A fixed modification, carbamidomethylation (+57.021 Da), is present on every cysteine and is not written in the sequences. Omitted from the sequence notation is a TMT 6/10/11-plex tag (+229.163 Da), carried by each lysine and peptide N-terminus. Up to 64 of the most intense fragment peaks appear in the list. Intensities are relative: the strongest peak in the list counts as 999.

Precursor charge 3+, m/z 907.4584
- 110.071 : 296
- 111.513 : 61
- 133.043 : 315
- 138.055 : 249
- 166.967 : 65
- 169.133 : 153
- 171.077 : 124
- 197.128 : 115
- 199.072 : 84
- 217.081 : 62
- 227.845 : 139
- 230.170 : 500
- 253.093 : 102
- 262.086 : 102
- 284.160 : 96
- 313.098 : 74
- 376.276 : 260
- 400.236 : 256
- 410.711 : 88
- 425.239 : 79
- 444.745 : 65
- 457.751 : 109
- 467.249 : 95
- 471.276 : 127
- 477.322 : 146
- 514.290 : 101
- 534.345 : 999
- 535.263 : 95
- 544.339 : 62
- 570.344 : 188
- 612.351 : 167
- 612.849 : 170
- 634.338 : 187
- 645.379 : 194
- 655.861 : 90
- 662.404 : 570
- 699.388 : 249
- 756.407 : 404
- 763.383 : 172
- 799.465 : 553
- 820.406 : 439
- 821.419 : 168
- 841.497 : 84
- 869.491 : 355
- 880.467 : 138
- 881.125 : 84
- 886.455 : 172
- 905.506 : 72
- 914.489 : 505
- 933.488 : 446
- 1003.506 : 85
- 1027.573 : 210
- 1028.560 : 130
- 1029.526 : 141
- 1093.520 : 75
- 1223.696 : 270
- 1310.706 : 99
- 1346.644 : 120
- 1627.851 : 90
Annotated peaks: 110.07: imm H, 133.04: imm C(cam), 169.13: internal PV-CO, 197.13: internal PV, 199.07: internal SE-H2O, 217.08: internal SE, 230.17: intact tag, 253.09: internal DH, 262.09: internal CT, 284.16: internal SPV, 376.28: y1, 400.24: y5++, 425.24: internal PVID, 457.75: y6++, 471.28: b3-CH4SO, 477.32: y2, 514.29: y7++, 534.35: y3, 570.34: b4-CH4SO, 612.35: y9++, 612.85: y9++ isotope, 634.34: b4, 645.38: y4-NH3, 655.86: y10++, 662.40: y4, 699.39: b5-CH4SO, 756.41: b6-CH4SO, 763.38: b5, 799.47: y5, 820.41: b6, 869.49: b7-CH4SO, 914.49: y6, 933.49: b7, 1027.57: y7, 1029.53: b8-CH4SO, 1093.52: b8, 1223.70: y9, 1346.64: b11-CH4SO, 1627.85: y13
Leading candidate: M(ox)SAVEGICTSESPVIDHQGTK
How sure: very high
Other possibilities: none
Mods: oxidation on M1 | Formula: C108[13C]8H192N28[15N]2O40S2 | Theoretical neutral mass: 2719.3563 Da | Cleavages seen: 14 of 20 | Protein match: Complement C5 (C5, P01031) | Location: 859-879 | Neutral mass: 2719.353 Da | Order not shown by the fragments: M1-V4, T9-E11, P13-V14

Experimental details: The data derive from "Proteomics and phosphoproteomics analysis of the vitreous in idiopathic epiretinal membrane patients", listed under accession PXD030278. The sample derives from Homo sapiens. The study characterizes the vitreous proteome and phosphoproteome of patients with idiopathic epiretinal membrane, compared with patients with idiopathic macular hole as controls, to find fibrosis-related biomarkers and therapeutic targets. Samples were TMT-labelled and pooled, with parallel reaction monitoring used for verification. Experimental condition: material: vitreous humor. Protease for the digest: trypsin. Instrument = Orbitrap Exploris 480; fragmentation = HCD.